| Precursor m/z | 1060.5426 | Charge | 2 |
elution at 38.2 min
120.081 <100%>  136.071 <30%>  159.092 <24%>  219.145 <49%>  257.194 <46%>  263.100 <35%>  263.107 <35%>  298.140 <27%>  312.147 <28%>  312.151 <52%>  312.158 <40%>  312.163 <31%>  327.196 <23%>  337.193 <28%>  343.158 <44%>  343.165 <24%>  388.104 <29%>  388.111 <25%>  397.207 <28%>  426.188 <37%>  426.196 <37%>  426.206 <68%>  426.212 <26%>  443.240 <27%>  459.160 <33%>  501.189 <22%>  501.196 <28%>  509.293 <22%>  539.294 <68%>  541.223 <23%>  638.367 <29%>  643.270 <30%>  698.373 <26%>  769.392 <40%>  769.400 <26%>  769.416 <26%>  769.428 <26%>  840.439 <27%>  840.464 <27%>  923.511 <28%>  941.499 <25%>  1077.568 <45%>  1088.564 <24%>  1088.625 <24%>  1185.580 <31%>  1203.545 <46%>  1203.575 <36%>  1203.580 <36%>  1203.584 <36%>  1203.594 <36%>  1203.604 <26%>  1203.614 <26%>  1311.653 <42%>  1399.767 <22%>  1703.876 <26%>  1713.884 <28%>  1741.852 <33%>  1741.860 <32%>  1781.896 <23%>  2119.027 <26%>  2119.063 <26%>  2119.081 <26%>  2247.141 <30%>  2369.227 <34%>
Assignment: APTKEELATFDPVDNIVFN
Est. probability: 90%
Modified residues: none
Precursor mass error: +11.0 ppm
Share of listed intensity explained: 17%
Bond coverage: 6 of 18
Protein: Apolipoprotein M (APOM, O95445)
Residues: 54-72
Species: Homo sapiens
Observed mass: 2119.071 Da
Order taken from the database: A1-L7, P12-I16, V17-N19
Marked peaks:
120.081 <100%> [immonium F]  136.071 <30%> [unassigned]  159.092 <24%> [unassigned]  219.145 <49%> [unassigned]  257.194 <46%> [unassigned]  263.100 <35%> [y2-NH3]  263.107 <35%> [unassigned]  298.140 <27%> [unassigned]  312.147 <28%> [unassigned]  312.151 <52%> [unassigned]  312.158 <40%> [unassigned]  312.163 <31%> [unassigned]  327.196 <23%> [unassigned]  337.193 <28%> [unassigned]  343.158 <44%> [unassigned]  343.165 <24%> [unassigned]  388.104 <29%> [unassigned]  388.111 <25%> [unassigned]  397.207 <28%> [unassigned]  426.188 <37%> [unassigned]  426.196 <37%> [unassigned]  426.206 <68%> [unassigned]  426.212 <26%> [unassigned]  443.240 <27%> [unassigned]  459.160 <33%> [unassigned]  501.189 <22%> [unassigned]  501.196 <28%> [unassigned]  509.293 <22%> [unassigned]  539.294 <68%> [unassigned]  541.223 <23%> [unassigned]  638.367 <29%> [unassigned]  643.270 <30%> [unassigned]  698.373 <26%> [unassigned]  769.392 <40%> [unassigned]  769.400 <26%> [unassigned]  769.416 <26%> [b7]  769.428 <26%> [unassigned]  840.439 <27%> [b8]  840.464 <27%> [unassigned]  923.511 <28%> [unassigned]  941.499 <25%> [b9]  1077.568 <45%> [unassigned]  1088.564 <24%> [b10]  1088.625 <24%> [unassigned]  1185.580 <31%> [b11-H2O]  1203.545 <46%> [unassigned]  1203.575 <36%> [unassigned]  1203.580 <36%> [unassigned]  1203.584 <36%> [unassigned]  1203.594 <36%> [b11]  1203.604 <26%> [unassigned]  1203.614 <26%> [unassigned]  1311.653 <42%> [unassigned]  1399.767 <22%> [unassigned]  1703.876 <26%> [unassigned]  1713.884 <28%> [a16]  1741.852 <33%> [unassigned]  1741.860 <32%> [b16]  1781.896 <23%> [unassigned]  2119.027 <26%> [unassigned]  2119.063 <26%> [unassigned]  2119.081 <26%> [unassigned]  2247.141 <30%> [unassigned]  2369.227 <34%> [unassigned]

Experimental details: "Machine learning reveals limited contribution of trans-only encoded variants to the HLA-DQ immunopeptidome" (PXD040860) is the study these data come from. Species of origin: Homo sapiens. HLA-DQ affinity purification with SPVL3 antibody from cell pellets, acid elution, offline C18 RP-HPLC fractionation at pH 2 (2-min fractions), with iRT peptides added; nanoLC C18 gradient, TripleTOF 5600, positive mode IDA with CID. Sample conditions: run type: fraction series; strain: IHW09063; material: HLA-homozygous B lymphoblastoid cells; medium: RPMI with 15% fetal bovine serum and sodium pyruvate; extract: HLA-DQ-bound peptides (SPVL3 antibody affinity eluate); fraction: RP-HPLC fraction 25. No enzymatic digestion preceded the measurement of these peptides. Instrument used: TripleTOF 5600.